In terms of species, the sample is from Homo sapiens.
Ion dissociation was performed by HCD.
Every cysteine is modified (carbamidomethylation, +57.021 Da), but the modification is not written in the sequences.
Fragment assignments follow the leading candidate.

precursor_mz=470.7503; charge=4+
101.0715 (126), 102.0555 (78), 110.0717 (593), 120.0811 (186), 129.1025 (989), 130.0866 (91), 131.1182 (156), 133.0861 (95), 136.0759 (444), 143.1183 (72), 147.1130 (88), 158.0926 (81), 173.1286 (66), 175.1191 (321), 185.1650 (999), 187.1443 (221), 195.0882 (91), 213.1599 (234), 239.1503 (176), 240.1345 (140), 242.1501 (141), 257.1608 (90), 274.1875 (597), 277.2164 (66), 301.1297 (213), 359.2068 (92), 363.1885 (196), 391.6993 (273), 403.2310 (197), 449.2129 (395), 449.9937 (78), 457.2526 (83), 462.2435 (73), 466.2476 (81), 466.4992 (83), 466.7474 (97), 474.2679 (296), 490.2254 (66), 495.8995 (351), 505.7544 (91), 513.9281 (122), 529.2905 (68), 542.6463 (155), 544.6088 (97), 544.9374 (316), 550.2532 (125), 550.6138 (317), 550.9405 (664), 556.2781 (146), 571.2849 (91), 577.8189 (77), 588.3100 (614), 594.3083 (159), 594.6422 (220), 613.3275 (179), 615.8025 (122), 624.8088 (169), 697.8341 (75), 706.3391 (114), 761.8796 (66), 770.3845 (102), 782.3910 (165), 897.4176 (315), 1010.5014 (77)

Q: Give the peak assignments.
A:
* 185.1650 = a2+
* 588.3100 = y5+
* 274.1875 = y2+
* 110.0717 = Imm-H
* 136.0759 = Imm-Y
* 449.2129 = y8++
* 175.1191 = y1+
* 897.4176 = y8+
* 474.2679 = y4+
* 391.6993 = y7++
* 213.1599 = b2+
* 594.6422 = y15+++ M+1
* 301.1297 = YH internal
* 403.2310 = y3+
* 363.1885 = y6++
* 624.8088 = y11++
* 782.3910 = y7+
* 594.3083 = y15+++
* 556.2781 = y10++
* 242.1501 = LQ internal
* 101.0715 = Imm-Q
* 513.9281 = y13+++
* 615.8025 = y11-H2O++
* 706.3391 = y12++
* 770.3845 = y13++
* 466.7474 = precursor-H2O++++ M+2
* 505.7544 = y9++
* 195.0882 = GH internal
* 571.2849 = y5-NH3+
* 257.1608 = y2-NH3+
* 466.4992 = precursor-H2O++++ M+1
* 466.2476 = precursor-H2O++++
* 158.0926 = y1-NH3+
* 102.0555 = Imm-E
* 1010.5014 = y9+
* 761.8796 = y13-NH3++

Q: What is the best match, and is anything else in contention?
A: {"VLQKYHTIN[+0.9840]GHNAEVR": 0.99}

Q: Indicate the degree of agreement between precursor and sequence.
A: Theoretical m/z 470.7498; mass error +1.1 ppm.

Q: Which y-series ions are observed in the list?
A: y1, y2, y3, y4, y5, y6, y7, y8, y9, y10, y11, y12, y13 and y15.